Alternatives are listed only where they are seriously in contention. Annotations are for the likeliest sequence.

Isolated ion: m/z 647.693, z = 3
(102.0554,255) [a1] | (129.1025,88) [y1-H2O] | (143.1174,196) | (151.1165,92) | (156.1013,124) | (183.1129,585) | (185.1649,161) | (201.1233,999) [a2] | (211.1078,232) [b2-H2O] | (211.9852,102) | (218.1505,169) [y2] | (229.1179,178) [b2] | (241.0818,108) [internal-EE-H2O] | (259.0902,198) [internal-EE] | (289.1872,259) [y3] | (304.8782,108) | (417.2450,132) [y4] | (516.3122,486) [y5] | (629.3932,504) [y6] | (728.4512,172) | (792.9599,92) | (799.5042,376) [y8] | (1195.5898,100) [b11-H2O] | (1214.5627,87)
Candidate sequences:
1. EVEEALRESVAVIVQAAK: 0.90
Mods: none; Elemental formula: C84H145N23O29; Monoisotopic mass: 1940.0579 Da; Share of listed intensity explained: 70%; Protein's organism: Bacillus subtilis; Precursor neutral mass: 1940.057 Da

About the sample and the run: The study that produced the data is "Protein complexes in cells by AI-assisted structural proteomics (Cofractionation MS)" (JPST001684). Sampled organism(s): Bacillus subtilis subsp. subtilis str. 168. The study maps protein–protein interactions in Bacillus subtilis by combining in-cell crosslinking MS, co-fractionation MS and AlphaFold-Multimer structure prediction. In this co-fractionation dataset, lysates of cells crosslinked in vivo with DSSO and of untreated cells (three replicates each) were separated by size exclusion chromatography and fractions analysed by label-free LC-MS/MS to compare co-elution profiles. Experimental condition: strain: 168. Proteolysis: trypsin. Recorded on Q Exactive.